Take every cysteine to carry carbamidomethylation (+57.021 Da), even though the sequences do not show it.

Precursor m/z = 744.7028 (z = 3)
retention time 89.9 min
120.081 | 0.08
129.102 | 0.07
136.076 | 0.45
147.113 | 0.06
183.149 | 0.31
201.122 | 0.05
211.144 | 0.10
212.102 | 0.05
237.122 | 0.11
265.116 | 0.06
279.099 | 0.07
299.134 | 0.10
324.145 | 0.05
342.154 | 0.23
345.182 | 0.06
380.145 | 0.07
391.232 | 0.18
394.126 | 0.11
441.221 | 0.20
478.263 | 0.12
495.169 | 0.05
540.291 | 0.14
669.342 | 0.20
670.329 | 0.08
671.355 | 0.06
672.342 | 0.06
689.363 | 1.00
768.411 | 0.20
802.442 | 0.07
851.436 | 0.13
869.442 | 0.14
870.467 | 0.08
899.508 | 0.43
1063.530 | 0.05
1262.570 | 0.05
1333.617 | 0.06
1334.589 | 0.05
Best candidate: GFHVVEVTYDDAPIPNSPFK (confidence 99%)
Modified residues: none | Precursor error: -1.5 ppm | Matched intensity: 95% | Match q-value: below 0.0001 | Source protein: Filamin B (Flnb, A0A0G2JXT8) | Organism: Rattus norvegicus | Measured neutral mass: 2231.087 Da
Identified fragments:
120.081 | 0.08 = imm(F)
129.102 | 0.07 = y1-H2O
136.076 | 0.45 = imm(Y)
147.113 | 0.06 = y1
183.149 | 0.31 = int PI-CO
201.122 | 0.05 = int VT
211.144 | 0.10 = int PI
212.102 | 0.05 = int PN
237.122 | 0.11 = int TY-CO
265.116 | 0.06 = int TY
279.099 | 0.07 = int YD
299.134 | 0.10 = int PNS
324.145 | 0.05 = b3-H2O
342.154 | 0.23 = b3
345.182 | 0.06 = y6 2+
380.145 | 0.07 = int TYD
391.232 | 0.18 = y3
394.126 | 0.11 = int YDD
441.221 | 0.20 = b4
478.263 | 0.12 = y4
495.169 | 0.05 = int TYDD
540.291 | 0.14 = b5
669.342 | 0.20 = b6
670.329 | 0.08 = n/a
671.355 | 0.06 = y6-H2O
672.342 | 0.06 = y6-NH3
689.363 | 1.00 = y6
768.411 | 0.20 = b7
802.442 | 0.07 = y7
851.436 | 0.13 = b8-H2O
869.442 | 0.14 = b8
870.467 | 0.08 = n/a
899.508 | 0.43 = y8
1063.530 | 0.05 = n/a
1262.570 | 0.05 = b11
1333.617 | 0.06 = b12
1334.589 | 0.05 = n/a

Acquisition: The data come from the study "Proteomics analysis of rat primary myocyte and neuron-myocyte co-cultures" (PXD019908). This one is from Rattus norvegicus. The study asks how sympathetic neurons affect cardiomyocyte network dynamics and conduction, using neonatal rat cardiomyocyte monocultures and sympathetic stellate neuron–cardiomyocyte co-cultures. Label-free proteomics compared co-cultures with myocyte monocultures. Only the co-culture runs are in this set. Digest: trypsin. Recorded on Q Exactive.